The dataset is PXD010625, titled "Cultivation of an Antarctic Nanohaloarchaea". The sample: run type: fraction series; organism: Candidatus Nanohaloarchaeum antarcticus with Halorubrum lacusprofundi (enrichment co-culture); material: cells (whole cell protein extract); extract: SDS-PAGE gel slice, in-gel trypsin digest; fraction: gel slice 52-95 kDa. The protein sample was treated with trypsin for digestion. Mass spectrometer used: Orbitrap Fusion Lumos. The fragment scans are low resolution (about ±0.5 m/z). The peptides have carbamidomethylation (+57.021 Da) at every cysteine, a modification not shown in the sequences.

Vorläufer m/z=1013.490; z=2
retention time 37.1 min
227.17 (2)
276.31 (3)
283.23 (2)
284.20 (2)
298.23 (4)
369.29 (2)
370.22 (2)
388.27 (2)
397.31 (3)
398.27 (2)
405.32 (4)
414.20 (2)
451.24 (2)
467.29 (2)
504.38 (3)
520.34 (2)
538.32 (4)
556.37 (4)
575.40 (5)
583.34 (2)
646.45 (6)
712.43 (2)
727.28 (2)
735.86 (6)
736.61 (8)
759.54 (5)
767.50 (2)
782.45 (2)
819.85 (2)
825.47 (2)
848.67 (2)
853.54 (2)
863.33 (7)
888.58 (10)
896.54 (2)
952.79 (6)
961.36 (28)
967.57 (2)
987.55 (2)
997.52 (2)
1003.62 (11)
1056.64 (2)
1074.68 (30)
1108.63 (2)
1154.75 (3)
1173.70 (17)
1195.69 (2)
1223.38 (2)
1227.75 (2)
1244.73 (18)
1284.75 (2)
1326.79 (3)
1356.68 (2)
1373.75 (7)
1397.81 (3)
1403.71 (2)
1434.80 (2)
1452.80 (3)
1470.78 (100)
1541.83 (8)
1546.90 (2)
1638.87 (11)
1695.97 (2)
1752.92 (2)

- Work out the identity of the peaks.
  276.31: y2 +TR; 405.32: y3 +E; 504.38: y4 +V; 575.40: y5 +A; 646.45: y6 +A; 759.54: y7 +L; 888.58: y8 +E; 1003.62: y9 +D; 1074.68: y10 +A; 1173.70: y11 +V; 1244.73: y12 +A; 1373.75: y13 +E; 1470.78: y14 +P; 1541.83: y15 +A; 1638.87: y16 +P; 1695.97: y17 +G; 556.37: b7; 782.45: b9 +PE; 853.54: b10 +A; 1056.64: y10-H2O; 1356.68: y13-NH3; 1452.80: y14-H2O; 370.22: b5-H2O; 467.29: b6-H2O; 538.32: b7-H2O; 825.47: a10

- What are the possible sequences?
  DSAGGPAPEAVADELAAVETR 0.99

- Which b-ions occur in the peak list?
  b7, b9 and b10.

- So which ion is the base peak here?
  m/z 1470.78 represents y14, namely the last 14 residues (PEAVADELAAVETR), charge 1+.